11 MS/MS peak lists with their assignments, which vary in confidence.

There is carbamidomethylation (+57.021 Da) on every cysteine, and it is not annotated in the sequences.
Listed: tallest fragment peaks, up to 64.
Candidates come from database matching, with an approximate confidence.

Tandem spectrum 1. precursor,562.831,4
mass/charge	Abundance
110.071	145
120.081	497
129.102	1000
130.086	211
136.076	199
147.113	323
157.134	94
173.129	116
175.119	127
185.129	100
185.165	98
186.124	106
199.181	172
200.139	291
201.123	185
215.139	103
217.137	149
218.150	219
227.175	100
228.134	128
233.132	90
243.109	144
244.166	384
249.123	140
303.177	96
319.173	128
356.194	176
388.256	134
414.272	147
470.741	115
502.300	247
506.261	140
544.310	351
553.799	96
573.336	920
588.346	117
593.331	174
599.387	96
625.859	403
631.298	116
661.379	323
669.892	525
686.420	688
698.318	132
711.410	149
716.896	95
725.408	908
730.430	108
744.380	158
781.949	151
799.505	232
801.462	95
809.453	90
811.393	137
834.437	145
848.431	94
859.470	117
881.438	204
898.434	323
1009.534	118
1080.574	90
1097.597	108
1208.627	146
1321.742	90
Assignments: none
Top hit: not identified

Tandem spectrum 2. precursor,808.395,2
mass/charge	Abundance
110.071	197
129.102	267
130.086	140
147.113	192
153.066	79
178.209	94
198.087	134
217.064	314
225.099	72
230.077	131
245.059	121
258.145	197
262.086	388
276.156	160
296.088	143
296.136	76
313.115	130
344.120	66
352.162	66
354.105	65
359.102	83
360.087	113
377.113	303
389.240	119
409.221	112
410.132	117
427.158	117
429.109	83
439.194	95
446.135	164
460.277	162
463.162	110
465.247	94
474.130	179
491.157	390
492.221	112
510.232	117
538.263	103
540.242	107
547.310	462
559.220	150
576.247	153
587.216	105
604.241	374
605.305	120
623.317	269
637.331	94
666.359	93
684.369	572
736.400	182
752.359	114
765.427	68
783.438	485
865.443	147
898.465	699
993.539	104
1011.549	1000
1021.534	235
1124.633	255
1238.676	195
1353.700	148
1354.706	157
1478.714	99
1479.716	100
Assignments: y1 +K = 147.113, y2 +E = 276.156, y3 +L = 389.240, y4 +A = 460.277, y5 +S = 547.310, y6 +H = 684.369, y7 +V = 783.438, y8 +D = 898.465, y9 +I = 1011.549, y10 +I = 1124.633, y11 +N = 1238.676, y12 +D = 1353.700, b2 +M(ox)N = 262.086, b3 +D = 377.113, b4 +N = 491.157, b5 +I = 604.241, y1-H2O = 129.102, y1-NH3 = 130.086, y2-H2O = 258.145, y6-H2O = 666.359, y7-H2O = 765.427, y9-H2O = 993.539, b2-CH4SO = 198.087, b2-NH3 = 245.059, b3-CH4SO = 313.115, b3-H2O = 359.102, b3-NH3 = 360.087, b4-CH4SO = 427.158, b4-NH3 = 474.130, b5-CH4SO = 540.242, b5-NH3 = 587.216, a4 = 463.162, a5 = 576.247, HS internal = 225.099, ND internal = 230.077, HSA internal = 296.136, NDN internal = 344.120, DVH internal = 352.162, HSAL internal = 409.221, DVHS internal = 439.194, IDVH internal = 465.247, H immonium = 110.071, y12 13C = 1354.706
Top hit: M(ox)NDNIIDVHSALEK as its M+1 isotope (99%)
Share of listed intensity explained: 76%
Stretches of unproven order: M1-N2

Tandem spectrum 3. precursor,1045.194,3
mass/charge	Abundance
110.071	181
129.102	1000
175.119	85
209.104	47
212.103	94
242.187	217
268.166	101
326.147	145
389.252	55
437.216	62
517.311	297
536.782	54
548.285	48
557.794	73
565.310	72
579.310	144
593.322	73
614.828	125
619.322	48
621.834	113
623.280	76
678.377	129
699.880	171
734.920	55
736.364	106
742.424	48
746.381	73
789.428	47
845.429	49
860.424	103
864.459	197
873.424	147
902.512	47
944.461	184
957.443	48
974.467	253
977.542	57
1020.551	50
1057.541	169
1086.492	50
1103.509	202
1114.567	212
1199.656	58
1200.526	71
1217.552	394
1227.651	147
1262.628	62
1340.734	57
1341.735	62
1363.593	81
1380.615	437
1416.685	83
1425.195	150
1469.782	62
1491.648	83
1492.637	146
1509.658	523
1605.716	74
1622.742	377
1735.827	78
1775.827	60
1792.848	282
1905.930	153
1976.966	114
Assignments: none
Top hit: unassigned

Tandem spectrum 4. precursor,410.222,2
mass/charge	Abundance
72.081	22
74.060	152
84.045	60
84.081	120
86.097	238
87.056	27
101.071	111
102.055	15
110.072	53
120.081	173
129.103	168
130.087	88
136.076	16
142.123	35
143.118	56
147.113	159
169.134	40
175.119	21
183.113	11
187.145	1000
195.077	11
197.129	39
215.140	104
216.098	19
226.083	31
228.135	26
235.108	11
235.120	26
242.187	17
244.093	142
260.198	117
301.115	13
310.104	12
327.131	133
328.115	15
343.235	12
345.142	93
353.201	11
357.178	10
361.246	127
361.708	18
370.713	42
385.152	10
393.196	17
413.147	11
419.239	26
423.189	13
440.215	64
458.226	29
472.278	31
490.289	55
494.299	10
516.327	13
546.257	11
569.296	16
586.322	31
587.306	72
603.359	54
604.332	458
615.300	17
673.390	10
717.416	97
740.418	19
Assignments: y1 +K = 147.113, y2 +L = 260.198, y3 +T = 361.246, y4 +E = 490.289, y5 +N = 604.332, y6 +L = 717.416, b2 +TL = 215.140, b4 +NE = 458.226, y1-H2O = 129.103, y1-NH3 = 130.087, y2-H2O = 242.187, y3-H2O = 343.235, y4-H2O = 472.278, y5-H2O = 586.322, y5-NH3 = 587.306, b2-H2O = 197.129, b4-H2O = 440.215, a1 = 74.060, a2 = 187.145, NE-CO internal = 216.098, NE-H2O internal = 226.083, LN internal = 228.135, NE internal = 244.093, NET-H2O internal = 327.131, NET internal = 345.142, LNE internal = 357.178, E-H2O immonium = 84.045, K-NH3 immonium = 84.081, L/I immonium = 86.097, N immonium = 87.056, E immonium = 102.055
Top hit: TLNETLK as its M+1 isotope (90%)
Share of listed intensity explained: 80%
Stretches of unproven order: none

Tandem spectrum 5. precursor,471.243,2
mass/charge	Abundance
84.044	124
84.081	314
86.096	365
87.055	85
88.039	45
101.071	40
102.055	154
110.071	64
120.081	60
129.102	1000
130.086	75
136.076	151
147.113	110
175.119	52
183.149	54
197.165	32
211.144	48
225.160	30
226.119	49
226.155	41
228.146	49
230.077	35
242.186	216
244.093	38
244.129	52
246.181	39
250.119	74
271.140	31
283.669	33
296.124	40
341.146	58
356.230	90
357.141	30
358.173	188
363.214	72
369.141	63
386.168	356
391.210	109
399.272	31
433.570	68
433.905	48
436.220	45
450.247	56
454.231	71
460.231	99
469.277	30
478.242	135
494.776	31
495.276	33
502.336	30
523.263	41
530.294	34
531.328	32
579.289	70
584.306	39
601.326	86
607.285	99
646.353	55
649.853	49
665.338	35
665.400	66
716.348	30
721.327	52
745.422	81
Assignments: none
Top hit: none found

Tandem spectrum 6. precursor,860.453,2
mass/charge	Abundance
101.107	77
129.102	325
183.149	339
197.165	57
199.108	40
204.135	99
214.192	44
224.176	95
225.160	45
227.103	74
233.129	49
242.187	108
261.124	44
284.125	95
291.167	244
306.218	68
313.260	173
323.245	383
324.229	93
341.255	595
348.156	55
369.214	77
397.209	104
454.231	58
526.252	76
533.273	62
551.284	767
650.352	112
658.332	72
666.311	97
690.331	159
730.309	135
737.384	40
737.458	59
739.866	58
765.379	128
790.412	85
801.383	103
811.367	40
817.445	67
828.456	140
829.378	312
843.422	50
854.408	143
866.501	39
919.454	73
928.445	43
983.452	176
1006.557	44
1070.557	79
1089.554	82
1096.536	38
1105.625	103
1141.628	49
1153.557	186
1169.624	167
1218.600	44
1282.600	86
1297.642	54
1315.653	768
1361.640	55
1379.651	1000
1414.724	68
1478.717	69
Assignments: y2 +GK = 204.135, y3 +S = 291.167, y4 +Y = 454.231, y5 +P = 551.284, y6 +V = 650.352, y8 +GM(ox) = 854.408, y9 +E = 983.452, y10 +I = 1096.536, y11 +G = 1153.557, y12 +E = 1282.600, y13 +P = 1379.651, y13^2 = 690.331, y14 +V = 1478.717, y14^2 = 739.866, b2 +KL = 242.187, b3 +V = 341.255, b7 = 737.458, b8 +E = 866.501, b10 +GM(ox) = 1070.557, b11 +V = 1169.624, y1-H2O = 129.102, y5-H2O = 533.273, y8-CH4SO = 790.412, y9-CH4SO = 919.454, y11-CH4SO = 1089.554, y12-CH4SO = 1218.600, y13-CH4SO = 1315.653, y13-H2O = 1361.640, y13-CH4SO^2 = 658.332, y14-CH4SO = 1414.724, b2-H2O = 224.176, b2-NH3 = 225.160, b3-H2O = 323.245, b3-NH3 = 324.229, b10-CH4SO = 1006.557, b11-CH4SO = 1105.625, a1 = 101.107, a2 = 214.192, a3 = 313.260, a11 = 1141.628, precursor-CH4SO^2 = 828.456, PE-CO internal = 199.108, PE internal = 227.103, PY-CO internal = 233.129, PY internal = 261.124, PEG internal = 284.125, PYS internal = 348.156, PEGI internal = 397.209, PEGIE internal = 526.252
Top hit: KLVPEGIEGM(ox)VPYSGK (99%)
Share of listed intensity explained: 83%
Stretches of unproven order: K1-L2, G9-M10, G15-K16

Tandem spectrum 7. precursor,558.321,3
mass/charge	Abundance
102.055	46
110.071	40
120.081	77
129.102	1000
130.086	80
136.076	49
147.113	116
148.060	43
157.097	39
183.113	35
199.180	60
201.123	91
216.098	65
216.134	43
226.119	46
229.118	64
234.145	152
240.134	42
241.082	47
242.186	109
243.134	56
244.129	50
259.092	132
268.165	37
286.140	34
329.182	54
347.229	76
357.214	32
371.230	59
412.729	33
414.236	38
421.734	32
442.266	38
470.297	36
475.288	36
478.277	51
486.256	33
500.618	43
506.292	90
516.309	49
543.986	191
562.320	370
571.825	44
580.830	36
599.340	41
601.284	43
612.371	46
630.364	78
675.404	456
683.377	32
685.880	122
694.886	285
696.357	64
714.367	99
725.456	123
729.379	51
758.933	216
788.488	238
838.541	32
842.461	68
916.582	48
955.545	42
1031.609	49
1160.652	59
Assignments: y1 +K = 147.113, y2 +S = 234.145, y3 +L = 347.229, y4 +Q = 475.288, y5 +S = 562.320, y6 +I = 675.404, y7 +L = 788.488, y8 +K = 916.582, y9 +D = 1031.609, y9^2 = 516.309, y10 +E = 1160.652, y10^2 = 580.830, y11^2 +V = 630.364, y12^2 +E = 694.886, y13^2 +K = 758.933, y13^3 = 506.292, b10^2 = 599.340, y1-H2O = 129.102, y1-NH3 = 130.086, y2-H2O = 216.134, y10-H2O^2 = 571.825, y12-H2O^2 = 685.880, IS-H2O internal = 183.113, IS internal = 201.123, SQ internal = 216.098, EV internal = 229.118, KL internal = 242.186, DK internal = 244.129, ISQ internal = 329.182, KEV internal = 357.214, LISQ internal = 442.266, DKLI internal = 470.297, KEVE internal = 486.256, E immonium = 102.055
Top hit: (ac)-LKEVEDKLISQLSK as its M+1 isotope (99%)
Share of listed intensity explained: 71%
Stretches of unproven order: none

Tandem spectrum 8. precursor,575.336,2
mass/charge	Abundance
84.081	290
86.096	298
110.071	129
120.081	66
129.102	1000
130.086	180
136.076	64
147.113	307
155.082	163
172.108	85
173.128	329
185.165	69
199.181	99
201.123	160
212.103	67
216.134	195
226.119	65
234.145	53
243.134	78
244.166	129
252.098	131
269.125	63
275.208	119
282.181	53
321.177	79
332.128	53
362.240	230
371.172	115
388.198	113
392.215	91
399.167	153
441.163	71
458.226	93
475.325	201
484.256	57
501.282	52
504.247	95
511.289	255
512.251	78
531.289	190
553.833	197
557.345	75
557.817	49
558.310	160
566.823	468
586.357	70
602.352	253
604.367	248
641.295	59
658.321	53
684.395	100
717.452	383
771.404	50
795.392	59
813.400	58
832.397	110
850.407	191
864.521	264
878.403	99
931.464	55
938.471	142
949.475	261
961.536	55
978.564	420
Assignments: none
Top hit: none found

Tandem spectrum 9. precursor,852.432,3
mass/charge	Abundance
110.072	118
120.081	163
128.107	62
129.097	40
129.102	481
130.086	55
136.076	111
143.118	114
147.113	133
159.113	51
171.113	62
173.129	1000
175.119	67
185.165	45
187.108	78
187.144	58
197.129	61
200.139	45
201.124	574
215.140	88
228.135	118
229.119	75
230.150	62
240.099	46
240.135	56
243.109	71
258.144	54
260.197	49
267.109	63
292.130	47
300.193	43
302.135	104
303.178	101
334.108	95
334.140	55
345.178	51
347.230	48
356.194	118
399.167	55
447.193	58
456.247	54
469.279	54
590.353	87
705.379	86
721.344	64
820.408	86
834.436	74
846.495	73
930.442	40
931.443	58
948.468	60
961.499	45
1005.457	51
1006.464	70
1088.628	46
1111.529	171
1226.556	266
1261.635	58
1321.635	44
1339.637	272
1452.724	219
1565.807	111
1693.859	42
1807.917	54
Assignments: none
Top hit: no reliable match

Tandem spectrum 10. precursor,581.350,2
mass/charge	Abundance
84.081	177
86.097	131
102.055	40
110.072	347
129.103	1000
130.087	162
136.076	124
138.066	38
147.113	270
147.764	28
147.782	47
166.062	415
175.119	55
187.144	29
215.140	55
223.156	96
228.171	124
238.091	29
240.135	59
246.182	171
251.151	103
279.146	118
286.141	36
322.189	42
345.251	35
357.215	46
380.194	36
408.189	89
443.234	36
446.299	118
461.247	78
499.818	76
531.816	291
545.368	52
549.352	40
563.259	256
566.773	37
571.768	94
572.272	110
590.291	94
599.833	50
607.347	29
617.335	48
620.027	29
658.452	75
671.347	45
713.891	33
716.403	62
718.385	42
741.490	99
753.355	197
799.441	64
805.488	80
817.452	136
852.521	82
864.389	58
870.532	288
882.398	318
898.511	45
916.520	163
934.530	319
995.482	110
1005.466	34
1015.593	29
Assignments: y1 +K = 147.113, y2 +V = 246.182, y3 +V = 345.251, y4 +T = 446.299, y5 +V = 545.368, y6 +L = 658.452, y7 +M(ox) = 805.488, y8 +E = 934.530, y9^2 +K = 531.816, b2 +VK = 228.171, b3 +E = 357.215, b5 +M(ox)L = 617.335, b6 +V = 716.403, b7 +T = 817.452, b8 +V = 916.520, b9 +V = 1015.593, y1-H2O = 129.103, y1-NH3 = 130.087, y7-CH4SO = 741.490, y8-CH4SO = 870.532, y9-CH4SO^2 = 499.818, b7-H2O = 799.441, b8-CH4SO = 852.521, b8-H2O = 898.511, precursor-CH4SO^2 = 549.352, M(ox)LVT internal = 461.247, K-NH3 immonium = 84.081, L/I immonium = 86.097, E immonium = 102.055
Top hit: VKEM(ox)LVTVVK (99%)
Share of listed intensity explained: 56%
Stretches of unproven order: none

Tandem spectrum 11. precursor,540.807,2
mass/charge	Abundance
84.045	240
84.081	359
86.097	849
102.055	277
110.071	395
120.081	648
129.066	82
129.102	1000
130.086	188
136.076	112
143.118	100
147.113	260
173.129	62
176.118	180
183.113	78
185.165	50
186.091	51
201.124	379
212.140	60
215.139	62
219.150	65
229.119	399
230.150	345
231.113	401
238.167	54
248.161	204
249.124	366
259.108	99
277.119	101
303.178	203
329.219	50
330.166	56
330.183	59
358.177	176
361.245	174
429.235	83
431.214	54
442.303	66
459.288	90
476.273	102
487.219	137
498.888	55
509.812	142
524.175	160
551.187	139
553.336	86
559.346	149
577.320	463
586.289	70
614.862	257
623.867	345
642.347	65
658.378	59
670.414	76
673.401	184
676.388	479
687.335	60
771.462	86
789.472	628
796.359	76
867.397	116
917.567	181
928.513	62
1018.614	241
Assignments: none
Top hit: unidentified

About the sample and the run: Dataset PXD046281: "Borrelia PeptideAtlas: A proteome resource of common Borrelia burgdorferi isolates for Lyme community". The material is from Borreliella burgdorferi. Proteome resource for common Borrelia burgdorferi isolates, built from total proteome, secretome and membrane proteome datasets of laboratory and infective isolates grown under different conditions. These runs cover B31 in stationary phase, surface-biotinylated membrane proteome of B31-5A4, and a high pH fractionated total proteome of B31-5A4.